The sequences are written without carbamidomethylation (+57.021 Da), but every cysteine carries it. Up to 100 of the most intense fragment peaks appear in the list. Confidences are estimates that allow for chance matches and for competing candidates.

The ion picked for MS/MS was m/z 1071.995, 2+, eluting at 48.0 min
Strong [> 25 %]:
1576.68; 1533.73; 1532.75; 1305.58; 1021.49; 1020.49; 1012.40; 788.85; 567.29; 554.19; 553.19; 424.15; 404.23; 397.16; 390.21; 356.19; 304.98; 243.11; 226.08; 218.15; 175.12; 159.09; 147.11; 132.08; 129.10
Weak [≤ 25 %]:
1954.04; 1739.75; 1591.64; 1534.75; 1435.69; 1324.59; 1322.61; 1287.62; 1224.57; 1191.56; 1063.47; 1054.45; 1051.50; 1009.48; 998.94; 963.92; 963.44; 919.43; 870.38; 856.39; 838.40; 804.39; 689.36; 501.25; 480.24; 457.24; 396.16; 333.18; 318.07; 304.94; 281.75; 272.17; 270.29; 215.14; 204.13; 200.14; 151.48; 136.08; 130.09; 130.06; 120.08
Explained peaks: y1+ at 147.11; y2+ at 218.15; y3+ at 404.23; y4+ at 567.29; y7+ at 838.40; y10+ at 1224.57; b6+ at 804.39; b7+ at 919.43; b10+ at 1305.58; b13+ at 1576.68; b13++ at 788.85; b14+ at 1739.75; b14++ at 870.38; b16++ at 998.94; y1-H2O+ at 129.10; y1-NH3+ at 130.09; y2-H2O+ at 200.14; precursor-NH3++ at 1063.47; imm(F) at 120.08; imm(Y) at 136.08; imm(W) at 159.09
Peptide matches: {"KYFLHDDRDDGVDYWAK": "highly likely"}
Chemical formula: C98H135N25O30 | Cleavages seen: 7 of 16 | Organism: Mus musculus | Residues whose order the peaks leave open: K1-D6, R8-D10, G11-D13

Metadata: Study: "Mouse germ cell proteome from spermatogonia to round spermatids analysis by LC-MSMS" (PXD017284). The sample material stems from Mus musculus. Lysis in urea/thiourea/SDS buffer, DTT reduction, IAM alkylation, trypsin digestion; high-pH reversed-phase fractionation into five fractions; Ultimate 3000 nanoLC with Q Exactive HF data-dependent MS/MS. Conditions of this sample: material: male germ cells; time: round spermatids; fraction: fraction 1. Cleavage enzyme: trypsin. For these measurements the instrument was Q Exactive HF and fragmentation was done by HCD.